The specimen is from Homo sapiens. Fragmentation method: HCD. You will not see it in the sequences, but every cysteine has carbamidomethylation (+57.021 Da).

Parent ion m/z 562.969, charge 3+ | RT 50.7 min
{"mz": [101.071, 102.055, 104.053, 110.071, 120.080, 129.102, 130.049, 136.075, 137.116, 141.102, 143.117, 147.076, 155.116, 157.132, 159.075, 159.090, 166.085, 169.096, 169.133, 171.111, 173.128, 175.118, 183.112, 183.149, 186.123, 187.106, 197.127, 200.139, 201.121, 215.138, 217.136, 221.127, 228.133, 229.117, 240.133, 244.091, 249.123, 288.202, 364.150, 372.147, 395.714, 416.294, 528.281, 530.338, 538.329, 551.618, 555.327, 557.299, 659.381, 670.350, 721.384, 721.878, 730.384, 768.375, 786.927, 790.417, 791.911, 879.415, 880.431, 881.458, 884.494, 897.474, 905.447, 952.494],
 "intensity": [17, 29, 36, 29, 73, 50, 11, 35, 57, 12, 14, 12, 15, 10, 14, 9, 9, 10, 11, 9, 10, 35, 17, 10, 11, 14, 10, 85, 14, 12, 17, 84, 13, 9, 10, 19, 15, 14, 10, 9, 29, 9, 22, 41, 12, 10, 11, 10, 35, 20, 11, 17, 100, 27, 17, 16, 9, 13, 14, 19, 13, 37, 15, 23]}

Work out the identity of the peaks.
102.055 → imm E
104.053 → imm M
175.118 → y1+
200.139 → a2+
228.133 → b2+
288.202 → y2+
395.714 → y6++
416.294 → y3+
530.338 → y4+
659.381 → y5+
721.384 → y12-H2O++
721.878 → y12-NH3++
730.384 → y12++
786.927 → y13++
790.417 → y6+
897.474 → b8+
905.447 → y7+

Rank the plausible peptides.
1. NIGRLVEDMENKIR [secure, 99%]

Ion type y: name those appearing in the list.
y1, y2, y3, y4, y5, y6, y7, y12 and y13.

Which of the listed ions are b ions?
b2 and b8.

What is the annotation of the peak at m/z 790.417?
Peak at m/z 790.417, assigned y6+: the last 6 residues (MENKIR), charge 1+.